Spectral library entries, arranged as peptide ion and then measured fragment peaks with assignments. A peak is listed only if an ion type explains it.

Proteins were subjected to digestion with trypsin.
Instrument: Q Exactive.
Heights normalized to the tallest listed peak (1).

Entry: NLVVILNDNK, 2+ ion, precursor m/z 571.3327
• [129.10, 0.37] y1-H2O
• [130.09, 0.09] y1-NH3
• [147.11, 0.13] y1
• [185.16, 0.18] internal-LV-CO
• [199.14, 0.10] internal-VV
• [199.18, 0.05] internal-IL-CO
• [200.14, 1.00] a2
• [211.11, 0.02] b2-NH3
• [213.16, 0.13] internal-LV
• [227.17, 0.03] internal-IL
• [228.13, 0.43] b2
• [230.08, 0.04] internal-ND
• [244.13, 0.04] y2-NH3
• [261.16, 0.21] y2
• [310.18, 0.04] b3-NH3
• [312.23, 0.10] internal-LVV
• [327.20, 0.28] b3
• [343.16, 0.05] internal-LND
• [376.18, 0.09] y3
• [456.25, 0.02] internal-ILND
• [473.20, 0.04] y4-NH3
• [490.23, 0.17] y4
• [603.31, 0.18] y5
• [716.39, 0.15] y6
• [815.46, 0.20] y7
Assignment confidence: 0.99

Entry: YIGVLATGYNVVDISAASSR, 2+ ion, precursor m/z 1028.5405
• [129.10, 0.10] internal-GV-CO
• [136.08, 0.83] immonium Y
• [157.10, 0.08] internal-GV
• [175.12, 0.21] y1
• [249.16, 0.94] a2
• [262.15, 0.07] y2
• [270.18, 0.35] internal-IGV
• [277.15, 0.69] b2
• [334.18, 0.81] b3
• [341.22, 0.08] internal-GVLA
• [349.18, 0.11] y3
• [405.25, 0.39] a4
• [420.22, 0.06] y4
• [433.25, 0.15] b4
• [491.26, 0.12] y5
• [578.29, 0.39] y6
• [691.37, 1.00] y7
• [806.40, 0.12] y8
• [905.46, 0.48] y9
• [1118.57, 0.26] y11
• [1338.68, 0.53] y13
• [1439.71, 0.63] y14
• [1510.75, 0.74] y15
• [1779.90, 0.12] y18
Assignment confidence: 0.99

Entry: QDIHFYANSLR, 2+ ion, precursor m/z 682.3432
• [110.07, 0.36] immonium H
• [120.08, 0.04] immonium F
• [136.08, 0.10] immonium Y
• [158.09, 0.02] y1-NH3
• [175.12, 0.11] y1
• [223.16, 0.03] internal-IH-CO
• [226.08, 0.11] b2-H2O
• [227.07, 0.01] b2-NH3
• [244.09, 0.11] b2
• [251.15, 0.06] internal-IH
• [257.14, 0.05] internal-HF-CO
• [285.14, 0.05] internal-HF
• [288.20, 0.02] y2
• [339.17, 0.06] b3-H2O
• [357.18, 0.04] b3
• [366.18, 0.02] internal-DIH
• [375.24, 0.02] y3
• [398.22, 0.02] internal-IHF
• [472.25, 0.01] y4-NH3
• [476.23, 0.04] b4-H2O
• [477.21, 0.12] b4-NH3
• [489.28, 0.04] y4
• [560.31, 0.17] y5
• [624.28, 0.03] b5-NH3
• [673.83, 0.03] precursor-NH3^2
• [706.36, 0.02] y6-NH3
• [723.38, 0.58] y6
• [852.44, 0.01] y7-H2O
• [870.45, 1.00] y7
• [990.49, 0.02] y8-NH3
• [1007.51, 0.58] y8
• [1120.59, 0.06] y9
Assignment confidence: 0.99

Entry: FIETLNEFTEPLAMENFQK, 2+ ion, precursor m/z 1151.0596
• [213.09, 0.06] internal-ET-H2O
• [215.14, 0.02] internal-TL
• [231.10, 0.02] internal-ET
• [233.17, 0.23] a2
• [243.13, 0.03] internal-IE
• [244.09, 0.08] internal-NE
• [257.16, 0.03] y2-H2O
• [261.16, 0.16] b2
• [275.17, 0.02] y2
• [282.18, 0.03] internal-PLA
• [390.20, 0.08] b3
• [391.16, 0.08] internal-NEF
• [422.24, 0.03] y3
• [458.23, 0.02] internal-ETLN
• [473.24, 0.14] b4-H2O
• [491.25, 0.13] b4
• [519.26, 0.02] y4-NH3
• [536.28, 0.15] y4
• [542.27, 0.08] internal-PLAME
• [656.31, 0.06] internal-PLAMEN
• [665.33, 0.19] y5
• [779.34, 0.03] y6-NH3
• [796.37, 0.22] y6
• [830.40, 0.03] b7-NH3
• [847.43, 0.03] b7
• [867.40, 0.20] y7
• [980.49, 0.07] y8
• [1060.52, 0.07] y9-NH3
• [1077.54, 1.00] y9
• [1188.57, 0.04] y10-H2O
• [1206.58, 0.13] y10
• [1307.64, 0.25] y11
• [1454.70, 0.32] y12
• [1583.75, 0.04] y13
• [1697.79, 0.05] y14
Assignment confidence: 0.99